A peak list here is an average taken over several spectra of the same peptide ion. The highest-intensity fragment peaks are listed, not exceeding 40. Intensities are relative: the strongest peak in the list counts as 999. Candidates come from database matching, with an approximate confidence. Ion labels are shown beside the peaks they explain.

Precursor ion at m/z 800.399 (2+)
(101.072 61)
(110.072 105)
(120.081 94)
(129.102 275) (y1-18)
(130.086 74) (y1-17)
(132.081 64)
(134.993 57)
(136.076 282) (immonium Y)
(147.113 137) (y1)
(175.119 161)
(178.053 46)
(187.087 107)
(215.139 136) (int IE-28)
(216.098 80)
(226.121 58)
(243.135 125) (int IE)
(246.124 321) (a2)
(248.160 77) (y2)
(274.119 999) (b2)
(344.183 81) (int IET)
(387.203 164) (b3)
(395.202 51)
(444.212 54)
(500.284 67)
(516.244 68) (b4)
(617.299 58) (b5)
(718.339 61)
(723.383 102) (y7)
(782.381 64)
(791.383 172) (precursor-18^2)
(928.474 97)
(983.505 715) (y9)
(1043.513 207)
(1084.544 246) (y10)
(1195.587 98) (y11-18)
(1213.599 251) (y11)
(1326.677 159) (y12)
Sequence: SWIETPYSSTTVTK
Match probability: 0.99
Formula: C72H110N16O25; Monoisotopic mass: 1598.7828 Da; Residues the ladder does not order: S1-W2, P6-Y7, S8-V12

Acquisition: Source organism: Escherichia coli. Fragmentation: HCD.